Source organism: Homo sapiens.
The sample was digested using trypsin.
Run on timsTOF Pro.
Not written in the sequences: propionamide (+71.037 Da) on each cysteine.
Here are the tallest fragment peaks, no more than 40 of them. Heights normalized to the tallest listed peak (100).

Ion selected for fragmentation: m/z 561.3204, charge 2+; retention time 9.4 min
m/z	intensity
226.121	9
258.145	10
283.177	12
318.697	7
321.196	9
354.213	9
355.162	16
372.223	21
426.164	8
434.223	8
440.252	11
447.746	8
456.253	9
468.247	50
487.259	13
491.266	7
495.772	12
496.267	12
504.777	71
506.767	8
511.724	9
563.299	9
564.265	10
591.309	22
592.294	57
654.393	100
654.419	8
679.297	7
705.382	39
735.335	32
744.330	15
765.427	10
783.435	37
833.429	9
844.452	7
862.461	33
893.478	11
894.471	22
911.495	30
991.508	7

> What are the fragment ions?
{"y3 +PQK": 372.22, "y6 +PGK": 654.39, "y7 +E": 783.44, "y8 +Q": 911.50, "y8++": 456.25, "y9++ +P": 504.78, "b4": 468.25, "y2-NH3": 258.15, "y3-H2O": 354.21, "y7-H2O": 765.43, "y8-H2O": 893.48, "y8-NH3": 894.47, "y9-H2O++": 495.77, "y9-NH3++": 496.27, "b3-H2O": 321.20, "a4": 440.25, "internal PGK": 283.18, "internal PQE": 355.16}

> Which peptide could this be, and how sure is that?
LPQEPGKPQK (confident, 99%)

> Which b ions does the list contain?
b4.

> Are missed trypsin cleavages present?
No missed sites.

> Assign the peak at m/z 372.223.
The peak at m/z 372.223 comes from y3, that is, the last 3 residues (PQK), charge 1+.

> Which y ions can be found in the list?
y3, y6, y7, y8 and y9.